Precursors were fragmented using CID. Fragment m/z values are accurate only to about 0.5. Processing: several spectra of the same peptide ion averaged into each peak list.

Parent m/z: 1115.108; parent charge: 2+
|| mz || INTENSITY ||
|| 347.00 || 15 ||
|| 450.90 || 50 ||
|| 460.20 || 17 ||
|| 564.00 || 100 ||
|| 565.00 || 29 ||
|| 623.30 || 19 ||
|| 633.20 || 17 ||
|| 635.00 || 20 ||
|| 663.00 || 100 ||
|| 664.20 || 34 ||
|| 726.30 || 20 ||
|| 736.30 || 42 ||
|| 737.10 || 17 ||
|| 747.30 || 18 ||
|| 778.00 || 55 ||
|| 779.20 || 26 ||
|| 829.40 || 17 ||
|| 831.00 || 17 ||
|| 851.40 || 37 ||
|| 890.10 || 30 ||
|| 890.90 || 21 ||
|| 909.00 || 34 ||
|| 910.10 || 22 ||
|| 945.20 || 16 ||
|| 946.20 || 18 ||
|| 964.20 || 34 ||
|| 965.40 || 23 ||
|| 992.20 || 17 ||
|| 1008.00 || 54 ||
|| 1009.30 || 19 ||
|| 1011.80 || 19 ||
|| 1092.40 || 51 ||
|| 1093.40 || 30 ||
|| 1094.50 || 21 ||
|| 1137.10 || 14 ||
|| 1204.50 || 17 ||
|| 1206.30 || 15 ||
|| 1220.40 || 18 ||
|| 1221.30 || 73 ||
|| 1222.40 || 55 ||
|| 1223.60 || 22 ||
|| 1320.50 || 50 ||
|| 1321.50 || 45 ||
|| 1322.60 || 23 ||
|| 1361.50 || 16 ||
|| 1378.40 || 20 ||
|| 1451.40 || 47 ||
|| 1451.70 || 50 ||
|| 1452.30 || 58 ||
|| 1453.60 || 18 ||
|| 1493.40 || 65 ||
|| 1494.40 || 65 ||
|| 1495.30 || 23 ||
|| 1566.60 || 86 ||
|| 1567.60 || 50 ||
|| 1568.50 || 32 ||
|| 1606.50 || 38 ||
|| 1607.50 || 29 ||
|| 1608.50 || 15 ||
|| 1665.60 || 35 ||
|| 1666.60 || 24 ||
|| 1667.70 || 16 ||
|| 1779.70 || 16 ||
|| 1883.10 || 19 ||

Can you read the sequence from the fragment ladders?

Precursor record: m/z 1115.108 | charge 2+ | neutral mass 2228.201 Da.

y-ion ladder, read starting at the C-terminus, from H2O plus a proton (19.018):
y ion 347.00: +327.98 = a gap, left open
y ion 460.20: +113.20 = L/I
y ion 623.30: +163.10 = Y
y ion 736.30: +113.00 = L/I
y ion 851.40: +115.10 = D
y ion 964.20: +112.80 = L/I
y ion 1092.40: +128.20 = K/Q
y ion 1221.30: +128.90 = E
y ion 1320.50: +99.20 = V
y ion 1451.70: +131.20 = M
y ion 1566.60: +114.90 = D
y ion 1665.60: +99.00 = V
MH+ minus the last y ion: 563.61 = a gap, left open

The b-ion series, read from the N-terminus, with a start of 1.007 (one proton):
b ion 450.90: +449.89 = a gap, left open
b ion 564.00: +113.10 = L/I
b ion 663.00: +99.00 = V
b ion 778.00: +115.00 = D
b ion 909.00: +131.00 = M
b ion 1137.10: +228.10 = maybe D + L/I, or E + V, or M + P, or N + N; order not shown
b ion 1378.40: +241.30 = maybe K/Q + L/I; order not shown
b ion 1493.40: +115.00 = D
b ion 1606.50: +113.10 = L/I

That gives [gap 449.89]LVDMVE(K/Q)LDLYL[gap 327.98]; these steps do not settle the rest. L stands for leucine or isoleucine, which have the same mass.

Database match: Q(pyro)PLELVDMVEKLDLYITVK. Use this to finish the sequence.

Q(pyro)PLE accounts for the 449.89 gap (calc. 450.211).
TVK accounts for the 327.98 gap (calc. 328.211).
The whole peptide comes to 2228.201 Da, against 2228.201 measured.

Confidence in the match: very high
Marked peaks:
* 347.00 = y3+
* 450.90 = b4+
* 460.20 = y4+
* 564.00 = b5+
* 565.00 = b5+ 13C
* 623.30 = y5+
* 633.20 = b11++
* 635.00 = a6+
* 663.00 = b6+
* 726.30 = y12++
* 736.30 = y6+
* 747.30 = b13++
* 778.00 = b7+
* 851.40 = y7+
* 890.10 = y15++
* 909.00 = b8+
* 910.10 = b8+ 13C
* 945.20 = y16-H2O++
* 946.20 = y8-H2O+
* 964.20 = y8+
* 992.20 = b17++
* 1092.40 = y9+
* 1093.40 = y9+ 13C
* 1137.10 = b10+
* 1204.50 = y10-NH3+
* 1221.30 = y10+
* 1222.40 = y10+ 13C
* 1320.50 = y11+
* 1321.50 = y11+ 13C
* 1361.50 = b12-NH3+
* 1378.40 = b12+
* 1451.70 = y12+
* 1493.40 = b13+
* 1494.40 = b13+ 13C
* 1566.60 = y13+
* 1567.60 = y13+ 13C
* 1606.50 = b14+
* 1607.50 = b14+ 13C
* 1665.60 = y14+
* 1666.60 = y14+ 13C